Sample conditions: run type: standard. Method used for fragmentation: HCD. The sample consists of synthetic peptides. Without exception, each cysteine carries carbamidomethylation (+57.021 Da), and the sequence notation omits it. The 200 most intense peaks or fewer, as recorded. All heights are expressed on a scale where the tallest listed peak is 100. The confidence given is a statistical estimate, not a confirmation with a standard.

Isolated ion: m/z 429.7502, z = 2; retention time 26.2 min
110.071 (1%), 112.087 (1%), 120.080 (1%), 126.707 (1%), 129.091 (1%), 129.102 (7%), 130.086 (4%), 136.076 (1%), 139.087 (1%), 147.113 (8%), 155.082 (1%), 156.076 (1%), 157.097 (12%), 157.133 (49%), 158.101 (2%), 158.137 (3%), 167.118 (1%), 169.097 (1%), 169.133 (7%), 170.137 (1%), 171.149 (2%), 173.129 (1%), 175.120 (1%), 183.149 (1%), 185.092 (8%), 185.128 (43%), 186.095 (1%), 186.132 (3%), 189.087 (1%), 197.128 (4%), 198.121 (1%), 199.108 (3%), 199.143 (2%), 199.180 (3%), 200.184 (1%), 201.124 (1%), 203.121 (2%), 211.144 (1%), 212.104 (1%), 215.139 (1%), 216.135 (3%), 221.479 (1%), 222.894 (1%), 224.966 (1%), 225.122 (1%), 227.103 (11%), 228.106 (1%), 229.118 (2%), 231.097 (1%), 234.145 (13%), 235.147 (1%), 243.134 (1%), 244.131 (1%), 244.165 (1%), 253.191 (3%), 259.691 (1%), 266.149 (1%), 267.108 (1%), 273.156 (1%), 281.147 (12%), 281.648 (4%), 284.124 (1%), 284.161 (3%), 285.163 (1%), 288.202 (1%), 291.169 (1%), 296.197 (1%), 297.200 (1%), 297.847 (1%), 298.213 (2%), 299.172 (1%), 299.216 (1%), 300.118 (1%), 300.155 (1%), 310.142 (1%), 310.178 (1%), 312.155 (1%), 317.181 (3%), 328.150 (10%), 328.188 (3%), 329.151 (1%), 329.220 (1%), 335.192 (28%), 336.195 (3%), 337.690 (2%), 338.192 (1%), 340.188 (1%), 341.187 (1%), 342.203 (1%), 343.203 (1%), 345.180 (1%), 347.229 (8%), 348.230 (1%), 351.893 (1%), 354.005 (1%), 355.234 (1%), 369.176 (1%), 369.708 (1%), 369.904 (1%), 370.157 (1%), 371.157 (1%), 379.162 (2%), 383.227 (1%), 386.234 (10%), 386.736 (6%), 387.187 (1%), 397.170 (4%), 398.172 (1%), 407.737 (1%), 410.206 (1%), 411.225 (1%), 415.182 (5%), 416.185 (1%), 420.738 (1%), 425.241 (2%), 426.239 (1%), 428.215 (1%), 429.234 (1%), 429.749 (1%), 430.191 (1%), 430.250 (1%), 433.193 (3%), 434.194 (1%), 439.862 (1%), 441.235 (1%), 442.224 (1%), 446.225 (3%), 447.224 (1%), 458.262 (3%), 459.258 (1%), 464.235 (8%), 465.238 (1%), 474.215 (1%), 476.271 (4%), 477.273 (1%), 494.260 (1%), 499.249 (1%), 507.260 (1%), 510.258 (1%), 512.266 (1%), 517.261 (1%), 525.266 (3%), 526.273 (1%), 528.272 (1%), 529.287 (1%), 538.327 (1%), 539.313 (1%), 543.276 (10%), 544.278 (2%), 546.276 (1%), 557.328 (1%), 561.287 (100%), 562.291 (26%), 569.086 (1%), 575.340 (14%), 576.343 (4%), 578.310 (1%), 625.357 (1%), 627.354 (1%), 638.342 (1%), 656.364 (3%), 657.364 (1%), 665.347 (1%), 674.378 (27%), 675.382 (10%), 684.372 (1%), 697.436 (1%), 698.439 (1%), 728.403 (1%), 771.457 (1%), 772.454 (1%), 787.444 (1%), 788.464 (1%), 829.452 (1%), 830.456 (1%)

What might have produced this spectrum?
ALIPETSK 0.99

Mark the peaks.
561.287 y5
157.133 a2
185.128 b2
335.192 y3
674.378 y6
562.291 y5 isotope
234.145 y2
281.147 y5^2+
227.103 PE internal
675.382 y6 isotope
328.150 PET internal
543.276 y5-18
147.113 y1
464.235 y4
129.102 y1-18
415.182 PETS internal
281.648 y5^2+ isotope
130.086 y1-17
336.195 y3 isotope
199.108 PE-28 internal
446.225 y4-18
186.132 b2 isotope
656.364 y6-18
317.181 y3-18
158.137 a2 isotope
216.135 y2-18
337.690 y6^2+
544.278 y5-18 isotope
298.213 b3
310.142 PET-18 internal
465.238 y4 isotope
211.144 IP internal
329.151 PET internal isotope
441.235 IPET internal
228.106 PE internal isotope
657.364 y6-18 isotope
416.185 PETS internal isotope
429.749 precursor^2+
235.147 y2 isotope
340.188 IPE internal
183.149 IP-28 internal
338.192 y6^2+ isotope
231.097 ET internal
447.224 y4-18 isotope
430.250 precursor^2+ isotope
189.087 TS internal
625.357 b6
167.118 b2-18
341.187 IPE internal isotope
299.216 b3 isotope
Probably mixed in: SPVVELSK (2+, m/z 429.75): b2 185.092, b3 284.161, y3 347.229, b4 383.227, y4 476.271, y5 575.340, y7 771.457